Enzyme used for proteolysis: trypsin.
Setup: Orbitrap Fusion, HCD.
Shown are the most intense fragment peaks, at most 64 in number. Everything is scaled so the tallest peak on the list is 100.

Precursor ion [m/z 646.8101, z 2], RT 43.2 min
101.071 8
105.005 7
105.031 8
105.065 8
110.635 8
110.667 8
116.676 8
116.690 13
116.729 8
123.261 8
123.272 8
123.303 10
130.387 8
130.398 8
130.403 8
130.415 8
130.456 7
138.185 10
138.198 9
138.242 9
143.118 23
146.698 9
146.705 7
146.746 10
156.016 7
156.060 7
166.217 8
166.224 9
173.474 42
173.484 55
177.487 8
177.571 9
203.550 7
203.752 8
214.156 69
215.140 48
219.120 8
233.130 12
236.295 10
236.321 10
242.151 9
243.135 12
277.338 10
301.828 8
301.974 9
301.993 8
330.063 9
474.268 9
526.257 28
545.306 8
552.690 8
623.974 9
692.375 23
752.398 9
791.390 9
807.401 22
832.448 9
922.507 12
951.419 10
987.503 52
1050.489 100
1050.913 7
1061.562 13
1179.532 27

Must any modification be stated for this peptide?
None.

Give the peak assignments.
{"a2": 215.140, "b2": 243.135, "y4": 474.268, "y5": 545.306, "y6": 692.375, "y7": 807.401, "y10": 1050.489, "y11": 1179.532}

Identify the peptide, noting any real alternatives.
IEGGEDFAEVAR
ID confidence: 0.99

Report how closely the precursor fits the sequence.
The m/z should be 646.8095 in theory, so the error is +0.9 ppm.